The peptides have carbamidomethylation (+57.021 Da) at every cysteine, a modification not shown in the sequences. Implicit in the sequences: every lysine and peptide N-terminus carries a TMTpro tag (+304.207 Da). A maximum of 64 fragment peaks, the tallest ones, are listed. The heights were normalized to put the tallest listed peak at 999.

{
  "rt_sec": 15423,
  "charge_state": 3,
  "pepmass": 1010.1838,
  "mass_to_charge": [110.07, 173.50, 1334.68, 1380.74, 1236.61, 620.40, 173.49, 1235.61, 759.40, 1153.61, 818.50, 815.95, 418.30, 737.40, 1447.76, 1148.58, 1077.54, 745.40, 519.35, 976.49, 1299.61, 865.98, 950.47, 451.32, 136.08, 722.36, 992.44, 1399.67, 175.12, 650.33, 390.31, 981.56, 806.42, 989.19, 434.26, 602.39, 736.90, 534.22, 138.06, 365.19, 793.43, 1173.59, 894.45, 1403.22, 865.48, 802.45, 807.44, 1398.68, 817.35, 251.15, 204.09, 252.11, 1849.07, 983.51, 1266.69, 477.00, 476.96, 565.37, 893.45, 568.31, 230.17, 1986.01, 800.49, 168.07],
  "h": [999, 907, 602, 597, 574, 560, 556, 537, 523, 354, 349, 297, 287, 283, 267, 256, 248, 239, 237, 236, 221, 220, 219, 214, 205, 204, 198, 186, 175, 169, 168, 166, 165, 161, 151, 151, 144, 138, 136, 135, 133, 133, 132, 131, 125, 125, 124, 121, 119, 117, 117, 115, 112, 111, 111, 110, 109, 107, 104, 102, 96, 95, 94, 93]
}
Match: LTTPTYGDLNHLVSATM(ox)SGVTTCLR
Estimated confidence: 0.99
Elemental formula: C123[13C]7H215N33[15N]2O43S2 | Calculated mass: 3027.5330 Da | Matched intensity: 65% | Bond coverage: 15 of 24 | Neutral mass: 3027.530 Da
Identified fragments: immonium H at 110.07, immonium Y at 136.08, y1 at 175.12, int. HL at 251.15, int. NH at 252.11, int. LNH at 365.19, a1 at 390.31, b1 at 418.30, b2 at 519.35, int. PTYGD at 534.22, b3-H2O at 602.39, b3 at 620.40, y5 at 650.33, b11^2 at 759.40, b5-H2O at 800.49, y7 at 806.42, b12-NH3^2 at 807.44, b12^2 at 815.95, b5 at 818.50, b13^2 at 865.48, b13^2 M+1 at 865.98, y8 at 893.45, y9-CH4SO at 976.49, b6 at 981.56, y10-CH4SO at 1077.54, y11-CH4SO at 1148.58, b8 at 1153.61, y12-CH4SO at 1235.61, y12-CH4SO M+1 at 1236.61, b9 at 1266.69, y12 at 1299.61, y13-CH4SO at 1334.68, b10 at 1380.74, y13 at 1398.68, y13 M+1 at 1399.67, y14-CH4SO at 1447.76

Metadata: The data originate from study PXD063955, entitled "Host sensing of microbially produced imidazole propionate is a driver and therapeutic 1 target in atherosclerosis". organism=Mus musculus. The proteins underwent trypsin digestion. For these measurements the instrument was Orbitrap Fusion and fragmentation was done by HCD.